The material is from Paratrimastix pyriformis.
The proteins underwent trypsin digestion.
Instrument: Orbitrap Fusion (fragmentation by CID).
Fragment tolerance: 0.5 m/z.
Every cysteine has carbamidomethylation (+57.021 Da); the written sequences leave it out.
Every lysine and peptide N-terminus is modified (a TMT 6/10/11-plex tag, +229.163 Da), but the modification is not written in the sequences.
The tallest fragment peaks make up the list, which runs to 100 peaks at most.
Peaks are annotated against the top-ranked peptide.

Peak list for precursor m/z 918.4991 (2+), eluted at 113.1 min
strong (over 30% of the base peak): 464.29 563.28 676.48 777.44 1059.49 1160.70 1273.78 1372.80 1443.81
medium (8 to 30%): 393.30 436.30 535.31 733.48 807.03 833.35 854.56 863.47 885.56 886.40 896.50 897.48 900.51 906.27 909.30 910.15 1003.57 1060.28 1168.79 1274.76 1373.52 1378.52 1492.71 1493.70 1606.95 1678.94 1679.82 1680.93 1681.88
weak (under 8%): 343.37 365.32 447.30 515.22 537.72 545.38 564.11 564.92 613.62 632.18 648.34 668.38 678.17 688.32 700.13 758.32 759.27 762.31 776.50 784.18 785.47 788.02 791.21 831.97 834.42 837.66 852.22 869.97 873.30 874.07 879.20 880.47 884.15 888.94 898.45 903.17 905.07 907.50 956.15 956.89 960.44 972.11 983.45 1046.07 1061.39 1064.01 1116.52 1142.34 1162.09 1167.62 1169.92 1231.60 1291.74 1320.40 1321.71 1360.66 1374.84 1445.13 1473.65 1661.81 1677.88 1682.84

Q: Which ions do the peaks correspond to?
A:
| m/z | ion |
|---|---|
| 776.50 | y7 |
| 833.35 | y8 +G |
| 1059.49 | y10 +PE |
| 1160.70 | y11 +T |
| 1273.78 | y12 +I |
| 1372.80 | y13 +V |
| 1443.81 | y14 +A |
| 393.30 | b1 +Y |
| 464.29 | b2 +A |
| 563.28 | b3 +V |
| 676.48 | b4 +I |
| 777.44 | b5 +T |
| 1003.57 | b7 +PE |
| 1291.74 | b10 +GCA |
| 1378.52 | b11 +S |
| 1661.81 | b14 +ILG |
| 758.32 | y7-H2O |
| 1360.66 | b11-H2O |
| 1473.65 | b12-H2O |
| 365.32 | a1 |
| 436.30 | a2 |
| 535.31 | a3 |
| 648.34 | a4 |
| 909.30 | parent-H2O²⁺ |
| 564.11 | b3 iso1 |
| 834.42 | y8 iso1 |
| 1274.76 | y12 iso1 |

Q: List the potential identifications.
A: YAVITPEGCASILGR
Match confidence: high, 99%

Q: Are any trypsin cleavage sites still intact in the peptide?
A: Zero.